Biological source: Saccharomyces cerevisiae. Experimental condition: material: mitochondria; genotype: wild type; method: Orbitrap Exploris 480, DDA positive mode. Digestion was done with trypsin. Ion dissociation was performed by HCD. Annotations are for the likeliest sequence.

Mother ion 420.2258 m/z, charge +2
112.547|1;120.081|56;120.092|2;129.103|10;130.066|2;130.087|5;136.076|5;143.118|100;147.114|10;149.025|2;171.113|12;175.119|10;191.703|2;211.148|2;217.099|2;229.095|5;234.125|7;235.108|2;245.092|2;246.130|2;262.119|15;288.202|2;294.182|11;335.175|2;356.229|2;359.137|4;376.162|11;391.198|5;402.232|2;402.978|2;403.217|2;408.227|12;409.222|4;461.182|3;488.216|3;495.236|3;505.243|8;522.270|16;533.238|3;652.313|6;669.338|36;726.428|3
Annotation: y1 +K (147.114), y2 +F (294.182), y3 +N (408.227), y4 +N (522.270), y5 +F (669.338), y5^2 (335.175), b2 +GL (171.113), y1-H2O (129.103), y1-NH3 (130.087), y3-NH3 (391.198), y4-NH3 (505.243), y5-NH3 (652.313), a2 (143.118), internal-NN (229.095), internal-FN-CO (234.125), internal-FN (262.119), internal-FNN (376.162), imm(F) (120.081)
Matches:
#1 GLFNNFK (prob. 0.99)
PTMs: none | Calculated monoisotopic mass: 838.4337 Da | Mass error: +3.9 ppm | Intensity explained: 83% | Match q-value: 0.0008 | Organism: Saccharomyces cerevisiae | Neutral mass: 838.437 Da | Order not shown by the fragments: G1-L2